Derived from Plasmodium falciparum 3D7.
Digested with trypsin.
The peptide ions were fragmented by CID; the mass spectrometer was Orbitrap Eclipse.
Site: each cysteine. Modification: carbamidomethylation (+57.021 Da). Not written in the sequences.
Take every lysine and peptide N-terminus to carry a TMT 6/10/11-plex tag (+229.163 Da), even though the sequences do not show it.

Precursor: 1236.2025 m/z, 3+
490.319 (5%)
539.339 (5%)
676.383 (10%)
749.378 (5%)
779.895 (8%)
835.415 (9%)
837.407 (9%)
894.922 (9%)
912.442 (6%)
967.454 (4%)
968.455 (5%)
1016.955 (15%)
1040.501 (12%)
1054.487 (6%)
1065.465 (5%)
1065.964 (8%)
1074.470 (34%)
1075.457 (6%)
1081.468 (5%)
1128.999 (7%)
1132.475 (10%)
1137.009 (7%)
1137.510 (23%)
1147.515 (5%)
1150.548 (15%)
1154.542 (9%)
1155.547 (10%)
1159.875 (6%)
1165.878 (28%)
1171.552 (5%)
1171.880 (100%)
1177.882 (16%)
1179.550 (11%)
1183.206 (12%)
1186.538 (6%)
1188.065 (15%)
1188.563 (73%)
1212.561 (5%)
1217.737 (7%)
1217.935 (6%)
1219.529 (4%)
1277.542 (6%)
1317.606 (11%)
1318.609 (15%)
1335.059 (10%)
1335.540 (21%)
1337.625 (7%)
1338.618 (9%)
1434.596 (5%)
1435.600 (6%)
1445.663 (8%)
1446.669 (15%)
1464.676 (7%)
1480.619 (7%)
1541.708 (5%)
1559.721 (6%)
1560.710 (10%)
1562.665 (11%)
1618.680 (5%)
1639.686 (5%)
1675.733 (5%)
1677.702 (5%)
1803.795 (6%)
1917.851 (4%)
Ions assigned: 490.319 (y(2)) | 676.383 (y(4)) | 749.378 (b(4)) | 912.442 (b(5)) | 967.454 (y(6)) | 1040.501 (b(6)) | 1054.487 (y(7)) | 1137.510 (b(7)-NH3) | 1154.542 (b(7)) | 1155.547 (b(7) M+1) | 1317.606 (b(8)) | 1318.609 (b(8) M+1) | 1335.540 (y(9)) | 1434.596 (y(10)) | 1435.600 (y(10) M+1) | 1445.663 (b(9)) | 1541.708 (b(10)-H2O) | 1559.721 (b(10)) | 1675.733 (y(12))
Suggested sequence: NYQNYQNYQNDQNDQIVS(+79.97)NSCMGENK
Probability: 80%
Competing matches: NYQNYQNYQNDQNDQIVSNS(+79.97)CMGENK, 15%